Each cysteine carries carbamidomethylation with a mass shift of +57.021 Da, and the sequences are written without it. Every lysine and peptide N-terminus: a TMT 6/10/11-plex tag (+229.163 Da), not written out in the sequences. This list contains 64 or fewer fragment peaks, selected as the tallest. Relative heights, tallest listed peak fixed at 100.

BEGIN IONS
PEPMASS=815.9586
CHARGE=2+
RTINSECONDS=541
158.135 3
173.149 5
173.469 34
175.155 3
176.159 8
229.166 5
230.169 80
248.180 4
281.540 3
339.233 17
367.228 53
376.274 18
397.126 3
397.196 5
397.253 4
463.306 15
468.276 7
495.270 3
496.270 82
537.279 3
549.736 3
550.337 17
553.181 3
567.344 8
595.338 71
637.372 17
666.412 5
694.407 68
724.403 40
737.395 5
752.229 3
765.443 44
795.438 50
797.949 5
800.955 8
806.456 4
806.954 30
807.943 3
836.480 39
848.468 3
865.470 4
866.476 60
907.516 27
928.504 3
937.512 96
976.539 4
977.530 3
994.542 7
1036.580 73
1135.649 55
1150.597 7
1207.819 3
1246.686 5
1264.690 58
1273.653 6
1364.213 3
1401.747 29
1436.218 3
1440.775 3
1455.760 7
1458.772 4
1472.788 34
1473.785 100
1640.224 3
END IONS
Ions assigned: 230.169 = cleaved tag | 339.233 = a1 | 367.228 = b1 | 376.274 = y1 | 463.306 = y2 | 468.276 = a2 | 496.270 = b2 | 550.337 = y3 | 567.344 = a3 | 595.338 = b3 | 637.372 = y4 | 666.412 = a4 | 694.407 = b4 | 724.403 = y5 | 765.443 = b5 | 795.438 = y6 | 806.954 = precursor-18^2 | 836.480 = b6 | 848.468 = y7-18 | 866.476 = y7 | 907.516 = b7 | 937.512 = y8 | 976.539 = b8-18 | 994.542 = b8 | 1036.580 = y9 | 1135.649 = y10 | 1150.597 = b10-18 | 1246.686 = y11-18 | 1264.690 = y11
Candidate: HEVVAAASSSSK
Conf.: 0.99
Chemical formula: C64[13C]8H121N17[15N]2O23; Calculated mass: 1629.9092 Da; Bonds covered: 11 of 11; Source protein: D-xylose 1-dehydrogenase (NADP(+), D-xylono-1,5-lactone-forming) (CTHT_0008410, G0S017); Residues: 39-50; Taxon: Chaetomium thermophilum; Measured neutral mass: 1629.903 Da; Order not shown by the fragments: none

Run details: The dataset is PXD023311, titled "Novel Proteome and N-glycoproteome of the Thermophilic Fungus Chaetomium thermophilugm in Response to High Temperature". Biological source: Thermochaetoides thermophila. Experimental condition: strain: CGMCC 3.17990; material: mycelium; medium: CCM medium; time: 3 days growth; temperature: 30, 50 and 55 °C mixed in one TMT set; fraction: 5. Proteins were cut into peptides with trypsin. Fragmentation: HCD; instrument: Q Exactive Plus.